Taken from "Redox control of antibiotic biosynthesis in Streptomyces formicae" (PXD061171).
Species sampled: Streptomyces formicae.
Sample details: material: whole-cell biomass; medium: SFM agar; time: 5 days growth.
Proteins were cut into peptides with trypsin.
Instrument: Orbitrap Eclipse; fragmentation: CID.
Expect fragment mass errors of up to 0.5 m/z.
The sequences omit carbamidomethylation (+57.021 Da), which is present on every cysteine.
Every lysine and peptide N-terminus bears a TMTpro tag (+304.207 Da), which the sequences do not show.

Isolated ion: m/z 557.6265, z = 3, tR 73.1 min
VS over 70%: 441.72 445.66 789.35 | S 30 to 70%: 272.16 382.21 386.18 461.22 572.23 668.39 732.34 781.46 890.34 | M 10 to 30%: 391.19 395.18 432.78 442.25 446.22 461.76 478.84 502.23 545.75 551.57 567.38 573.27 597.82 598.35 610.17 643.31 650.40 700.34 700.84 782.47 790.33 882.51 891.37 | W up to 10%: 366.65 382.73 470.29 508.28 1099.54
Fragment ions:
- 272.16: y2 +PR
- 386.18: y3 +N
- 572.23: y4 +W
- 732.34: y5 +C
- 366.65: y5++
- 789.35: y6 +G
- 395.18: y6++
- 890.34: y7 +T
- 445.66: y7++
- 502.23: y8++ +I
- 567.38: b2 +YV
- 668.39: b3 +T
- 781.46: b4 +I
- 391.19: b4++
- 882.51: b5 +T
- 441.72: b5++
- 470.29: b6++ +G
- 1099.54: b7 +C
- 643.31: b8++ +W
- 700.34: b9++ +N
- 650.40: b3-H2O
- 432.78: b5-H2O++
- 461.22: b6-H2O++
- 551.57: precursor-H2O+++
- 573.27: y4 13C
- 782.47: b4 13C
- 790.33: y6 13C
- 891.37: y7 13C
What it could be:
* YVTITGCWNPR (99%)
PTMs: only the fixed ones; Chemical formula: C69[13C]7H116N18[15N]2O20S; Mass error: +0.3 ppm; Cleavages seen: 8 of 10; From protein: Geranyl diphosphate 2-C-methyltransferase (KY5_0685, A0A291Q2F3); Position in protein: 202-212; Species: Streptomyces formicae